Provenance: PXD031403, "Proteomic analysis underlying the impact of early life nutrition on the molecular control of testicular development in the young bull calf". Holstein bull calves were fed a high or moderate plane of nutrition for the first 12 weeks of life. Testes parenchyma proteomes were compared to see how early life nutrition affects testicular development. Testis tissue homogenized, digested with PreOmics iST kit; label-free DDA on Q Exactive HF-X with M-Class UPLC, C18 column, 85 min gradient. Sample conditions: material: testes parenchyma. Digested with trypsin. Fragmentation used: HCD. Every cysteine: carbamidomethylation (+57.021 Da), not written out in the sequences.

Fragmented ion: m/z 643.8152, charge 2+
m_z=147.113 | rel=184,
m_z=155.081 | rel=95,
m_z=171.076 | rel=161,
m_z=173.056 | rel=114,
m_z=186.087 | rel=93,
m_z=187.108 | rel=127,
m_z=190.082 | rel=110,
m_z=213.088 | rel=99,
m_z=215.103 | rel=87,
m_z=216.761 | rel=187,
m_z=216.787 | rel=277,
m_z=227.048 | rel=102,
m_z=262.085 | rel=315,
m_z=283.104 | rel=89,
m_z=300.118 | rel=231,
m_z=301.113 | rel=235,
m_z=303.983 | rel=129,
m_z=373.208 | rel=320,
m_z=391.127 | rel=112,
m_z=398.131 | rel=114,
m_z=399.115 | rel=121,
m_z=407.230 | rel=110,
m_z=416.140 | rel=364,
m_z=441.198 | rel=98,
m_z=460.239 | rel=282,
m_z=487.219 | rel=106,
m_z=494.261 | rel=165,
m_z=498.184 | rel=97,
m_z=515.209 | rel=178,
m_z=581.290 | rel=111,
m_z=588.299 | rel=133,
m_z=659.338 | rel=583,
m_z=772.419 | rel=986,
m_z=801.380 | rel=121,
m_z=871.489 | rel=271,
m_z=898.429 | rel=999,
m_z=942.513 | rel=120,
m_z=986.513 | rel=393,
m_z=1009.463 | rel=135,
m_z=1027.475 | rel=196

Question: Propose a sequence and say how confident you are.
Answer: DGQDVIAQSPEK
Confidence: 99%
Runners-up: nothing close

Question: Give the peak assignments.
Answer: 147.11 is y1 | 173.06 is b2 | 186.09 is internal GQ | 187.11 is internal DV-CO | 215.10 is internal DV | 283.10 is b3-H2O | 301.11 is b3 | 373.21 is y3 | 398.13 is b4-H2O | 399.12 is b4-NH3 | 416.14 is b4 | 460.24 is y4 | 498.18 is b5-NH3 | 515.21 is b5 | 588.30 is y5 | 659.34 is y6 | 772.42 is y7 | 871.49 is y8 | 986.51 is y9
Apparently also in the isolation window: TCEPGYSPSYK, charge 2, m/z 644.78; its peaks: 262.09 is b2 | 391.13 is b3 | 494.26 is y4 | 581.29 is y5 | 801.38 is y7 | 898.43 is y8 | 1027.48 is y9